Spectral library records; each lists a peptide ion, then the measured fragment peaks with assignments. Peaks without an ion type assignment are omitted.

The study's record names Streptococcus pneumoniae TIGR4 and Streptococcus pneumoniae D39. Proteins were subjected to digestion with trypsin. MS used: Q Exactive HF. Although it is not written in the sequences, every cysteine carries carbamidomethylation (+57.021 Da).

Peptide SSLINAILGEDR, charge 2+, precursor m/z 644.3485
175.118 <39> y(1)
270.145 <89> b(3)-H2O
288.155 <32> b(3)
290.146 <40> y(2)
476.206 <36> y(4)
589.295 <46> y(5)
702.372 <33> y(6)
773.406 <33> y(7)
887.458 <100> y(8)
1000.546 <32> y(9)
Estimated confidence: 99%

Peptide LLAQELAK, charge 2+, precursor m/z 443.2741
84.081 <4> imm K-NH3
86.096 <100> imm L/I
129.102 <5> y(1)-H2O
130.086 <4> y(1)-NH3
147.112 <6> y(1)
199.181 <46> a(2)
218.150 <7> y(2)
227.175 <9> b(2)
243.132 <3> int. EL
313.187 <3> int. LAQ
329.144 <17> int. AQE
331.230 <8> y(3)
460.279 <5> y(4)
659.374 <17> y(6)
Estimated confidence: 99%

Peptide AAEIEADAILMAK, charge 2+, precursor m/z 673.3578
102.055 <34> imm E
115.087 <78> a(2)
129.102 <29> y(1)-H2O
143.082 <100> b(2)
147.111 <21> y(1)
201.124 <13> y(2)-NH3
218.151 <34> y(2)
244.129 <12> a(3)
272.124 <80> b(3)
314.172 <15> int. AEI
349.190 <39> y(3)
371.195 <19> int. ADAI
462.275 <29> y(4)
646.404 <14> y(6)
761.410 <23> y(7)
832.458 <26> y(8)
961.488 <33> y(9)
Estimated confidence: 99%